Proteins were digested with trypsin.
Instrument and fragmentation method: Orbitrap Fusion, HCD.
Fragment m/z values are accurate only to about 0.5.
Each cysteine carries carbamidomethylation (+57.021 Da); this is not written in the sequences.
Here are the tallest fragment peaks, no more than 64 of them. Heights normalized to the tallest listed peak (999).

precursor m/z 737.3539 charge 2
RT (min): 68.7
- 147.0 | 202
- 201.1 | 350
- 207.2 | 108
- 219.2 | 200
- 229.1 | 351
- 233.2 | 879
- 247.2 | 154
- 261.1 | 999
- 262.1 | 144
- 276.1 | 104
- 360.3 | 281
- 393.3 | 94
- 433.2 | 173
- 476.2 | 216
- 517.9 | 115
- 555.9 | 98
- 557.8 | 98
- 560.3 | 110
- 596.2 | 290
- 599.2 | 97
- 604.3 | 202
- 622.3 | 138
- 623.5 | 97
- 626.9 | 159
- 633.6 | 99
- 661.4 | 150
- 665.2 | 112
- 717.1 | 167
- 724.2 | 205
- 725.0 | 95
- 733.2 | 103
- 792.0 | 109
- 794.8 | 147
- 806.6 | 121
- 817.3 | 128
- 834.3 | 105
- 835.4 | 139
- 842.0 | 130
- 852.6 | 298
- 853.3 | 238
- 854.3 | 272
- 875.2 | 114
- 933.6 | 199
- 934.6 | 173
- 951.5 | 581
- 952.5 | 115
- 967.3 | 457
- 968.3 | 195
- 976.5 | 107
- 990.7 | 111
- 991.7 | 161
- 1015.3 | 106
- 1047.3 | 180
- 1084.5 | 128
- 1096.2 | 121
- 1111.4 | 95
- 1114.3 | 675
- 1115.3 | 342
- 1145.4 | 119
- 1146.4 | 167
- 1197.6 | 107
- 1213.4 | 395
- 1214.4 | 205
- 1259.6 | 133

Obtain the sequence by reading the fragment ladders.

Neutral mass 1472.693 Da (precursor m/z 737.3539, 2+).

y series read C-terminus first; origin at water plus a proton (19.018):
y1 147.0: +128.0 = K/Q
y2 262.1: +115.1 = D
y4 433.2: +171.1 = possibly G + N (order not shown)
y5 596.2: +163.0 = Y
y6 724.2: +128.0 = K/Q
y7 853.3: +129.1 = E
y8 967.3: +114.0 = N
y9 1114.3: +147.0 = F
y10 1213.4: +99.1 = V
Gap from the last y ion to MH+: 260.3 = possibly E + M, or F + L/I, or L/I + M(+15.99), or P + Y (order not shown)

Stepping through the b ions from the N-terminus, beginning from a proton (1.007):
b2 261.1: +260.1 = possibly E + M, or F + L/I, or L/I + M(+15.99), or P + Y (order not shown)
b3 360.3: +99.2 = V

From these steps alone: (260.1 Da)VFNE(K/Q)Y(171.1 Da)D(K/Q).

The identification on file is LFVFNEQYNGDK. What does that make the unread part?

The gap of 260.1 is LF, calculated 260.152.
The gap of 171.1 is NG, calculated 171.064.
Its calculated mass is 1472.694 Da, and the precursor gives 1472.693.

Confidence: 99%
Ions assigned: {"y1": 147.0, "a2": 233.2, "b2": 261.1, "y2": 262.1, "b3": 360.3, "y4": 433.2, "y9^2+": 557.8, "y5": 596.2, "y6": 724.2, "y6 13C": 725.0, "b6-NH3": 733.2, "y7": 853.3, "y8": 967.3, "y8 13C": 968.3, "y9": 1114.3, "y9 13C": 1115.3, "y10": 1213.4, "y10 13C": 1214.4}